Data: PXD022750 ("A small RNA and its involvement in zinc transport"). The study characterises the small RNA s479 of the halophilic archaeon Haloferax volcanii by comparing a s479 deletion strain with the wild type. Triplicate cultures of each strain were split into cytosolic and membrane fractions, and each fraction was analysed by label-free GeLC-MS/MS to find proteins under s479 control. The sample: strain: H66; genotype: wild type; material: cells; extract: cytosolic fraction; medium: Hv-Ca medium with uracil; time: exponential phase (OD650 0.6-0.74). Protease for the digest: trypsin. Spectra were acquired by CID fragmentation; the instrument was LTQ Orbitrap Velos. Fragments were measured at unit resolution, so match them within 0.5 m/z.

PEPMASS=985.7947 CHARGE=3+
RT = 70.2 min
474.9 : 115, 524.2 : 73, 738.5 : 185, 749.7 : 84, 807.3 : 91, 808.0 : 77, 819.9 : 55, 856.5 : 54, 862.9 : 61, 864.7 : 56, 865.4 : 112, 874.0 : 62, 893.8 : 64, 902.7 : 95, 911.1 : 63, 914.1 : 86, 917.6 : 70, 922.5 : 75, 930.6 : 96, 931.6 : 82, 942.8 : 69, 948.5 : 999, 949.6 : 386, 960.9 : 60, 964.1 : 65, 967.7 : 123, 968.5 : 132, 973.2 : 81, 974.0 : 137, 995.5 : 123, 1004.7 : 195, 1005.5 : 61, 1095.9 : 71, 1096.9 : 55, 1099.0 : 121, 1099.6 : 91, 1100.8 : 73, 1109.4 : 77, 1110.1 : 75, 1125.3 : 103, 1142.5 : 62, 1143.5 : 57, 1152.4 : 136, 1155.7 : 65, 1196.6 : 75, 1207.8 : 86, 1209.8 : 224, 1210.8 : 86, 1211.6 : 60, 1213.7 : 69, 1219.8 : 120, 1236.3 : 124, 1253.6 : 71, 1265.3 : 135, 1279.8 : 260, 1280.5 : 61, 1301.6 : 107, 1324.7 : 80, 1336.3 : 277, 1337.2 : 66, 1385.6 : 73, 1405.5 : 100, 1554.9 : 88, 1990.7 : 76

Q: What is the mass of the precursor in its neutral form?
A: From (m/z − 1.00728) × 3 we get 2954.362 Da.

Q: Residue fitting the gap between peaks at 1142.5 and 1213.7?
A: Delta = 71.2; match: alanine (A) (residue mass 71.0).

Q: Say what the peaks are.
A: {"y_8++": 474.9, "y_4+": 524.2, "y_6+": 738.5, "b_15-H2O++": 749.7, "b_16-H2O++": 807.3, "a_9+": 856.5, "y_16-H2O++": 862.9, "b_17++": 874.0, "b_18++": 902.7, "y_8-H2O+": 930.6, "y_8+": 948.5, "y_8+ 13C": 949.6, "b_10-H2O+ or b_20-H2O++": 995.5, "b_20++": 1004.7, "y_9+": 1095.9, "y_9+ 13C": 1096.9, "b_22++": 1109.4, "b_11+": 1142.5, "y_10+": 1152.4, "b_12-NH3+": 1196.6, "b_24-H2O++": 1207.8, "y_11+": 1209.8, "y_11+ 13C": 1210.8, "b_12+": 1213.7, "y_23++": 1236.3, "b_13-NH3+": 1253.6, "b_25-H2O++": 1265.3, "y_24++": 1279.8, "y_12+": 1324.7, "y_25++": 1336.3, "y_26++": 1385.6, "b_27++ or y_27-H2O++": 1405.5, "y_14+": 1554.9}

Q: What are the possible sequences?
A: QGVISAGRDEEAGMDDDGGFPITIDYVK
Estimated confidence: 0.99

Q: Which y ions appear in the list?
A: y4, y6, y8, y9, y10, y11, y12, y14, y23, y24, y25 and y26.

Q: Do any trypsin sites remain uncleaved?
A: Uncut after R8; total 1.

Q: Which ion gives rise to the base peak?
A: Identity of m/z 948.5: y_8+ - the last 8 residues (PITIDYVK), charge 1+.